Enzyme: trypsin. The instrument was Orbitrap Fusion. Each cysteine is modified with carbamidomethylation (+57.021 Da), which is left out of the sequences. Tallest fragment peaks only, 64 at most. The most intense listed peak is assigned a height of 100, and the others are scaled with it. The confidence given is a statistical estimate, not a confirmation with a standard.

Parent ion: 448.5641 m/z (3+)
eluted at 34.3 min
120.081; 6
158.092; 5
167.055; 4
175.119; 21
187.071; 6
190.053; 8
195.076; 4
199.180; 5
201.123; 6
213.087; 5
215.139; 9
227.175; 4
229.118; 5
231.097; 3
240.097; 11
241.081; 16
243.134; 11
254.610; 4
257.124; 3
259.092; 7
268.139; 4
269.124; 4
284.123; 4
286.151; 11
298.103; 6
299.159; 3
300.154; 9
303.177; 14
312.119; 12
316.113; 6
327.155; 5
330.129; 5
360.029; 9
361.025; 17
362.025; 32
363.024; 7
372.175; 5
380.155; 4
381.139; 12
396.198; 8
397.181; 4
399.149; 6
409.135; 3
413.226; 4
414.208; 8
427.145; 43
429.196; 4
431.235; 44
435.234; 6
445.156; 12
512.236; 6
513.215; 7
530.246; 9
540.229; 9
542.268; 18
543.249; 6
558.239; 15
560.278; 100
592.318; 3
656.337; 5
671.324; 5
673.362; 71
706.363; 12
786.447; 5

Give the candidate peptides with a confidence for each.
EEADLLLEQQR (very strong)

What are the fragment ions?
| m/z | ion |
|---|---|
| 560.278 | y4 |
| 673.362 | y5 |
| 431.235 | y3 |
| 427.145 | b4-H2O |
| 175.119 | y1 |
| 542.268 | y4-H2O |
| 241.081 | b2-H2O |
| 558.239 | b5 |
| 303.177 | y2 |
| 312.119 | b3-H2O |
| 445.156 | b4 |
| 286.151 | y2-NH3 |
| 243.134 | LE internal |
| 540.229 | b5-H2O |
| 215.139 | LE-CO internal |
| 300.154 | ADL internal |
| 530.246 | a5 |
| 414.208 | y3-NH3 |
| 259.092 | b2 |
| 316.113 | EAD internal |
| 543.249 | y4-NH3 |
| 187.071 | AD internal |
| 201.123 | DL-CO internal |
| 298.103 | EAD-H2O internal |
| 199.180 | LL-CO internal |
| 671.324 | b6 |
| 786.447 | y6 |
| 229.118 | DL internal |
| 656.337 | y5-NH3 |
| 158.092 | y1-NH3 |
| 330.129 | b3 |
| 227.175 | LL internal |
| 429.196 | EADL internal |
| 413.226 | y3-H2O |
| 231.097 | a2 |
| 257.124 | QQ internal |